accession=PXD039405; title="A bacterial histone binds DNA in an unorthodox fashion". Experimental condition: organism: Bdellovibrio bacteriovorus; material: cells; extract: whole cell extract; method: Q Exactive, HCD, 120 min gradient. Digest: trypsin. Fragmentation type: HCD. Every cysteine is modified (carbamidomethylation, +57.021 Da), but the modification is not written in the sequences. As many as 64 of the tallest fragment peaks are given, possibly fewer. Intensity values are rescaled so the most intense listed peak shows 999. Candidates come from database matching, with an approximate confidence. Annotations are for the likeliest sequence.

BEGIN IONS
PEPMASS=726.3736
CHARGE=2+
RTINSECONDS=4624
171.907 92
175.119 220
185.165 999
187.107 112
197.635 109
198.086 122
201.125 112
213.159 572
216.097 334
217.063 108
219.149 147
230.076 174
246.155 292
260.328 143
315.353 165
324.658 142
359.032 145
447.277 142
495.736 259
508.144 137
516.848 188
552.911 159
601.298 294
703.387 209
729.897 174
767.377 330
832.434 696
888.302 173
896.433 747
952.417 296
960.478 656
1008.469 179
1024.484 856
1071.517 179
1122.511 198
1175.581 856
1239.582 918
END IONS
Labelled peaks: 185.17 (a_2+) | 1239.58 (y_10+) | 1024.48 (y_8+) | 1175.58 (y_10-CH4SO+) | 896.43 (y_7+) | 832.43 (b_7+) | 213.16 (b_2+) | 216.10 (internal-SQ) | 767.38 (y_6+) | 246.16 (y_2+) | 175.12 (y_1+) | 703.39 (y_6-CH4SO+) | 198.09 (internal-SQ-H2O) | 201.13 (internal-LS)
Match: VLSQQEFM(+15.99)QVAR (90%)
Precursor mass error: +6.1 ppm; Cleavages seen: 7 of 11; Protein's organism: Bdellovibrio bacteriovorus; Measured neutral mass: 1450.733 Da; Stretches of unproven order: V1-L2, S3-Q4, M8-V10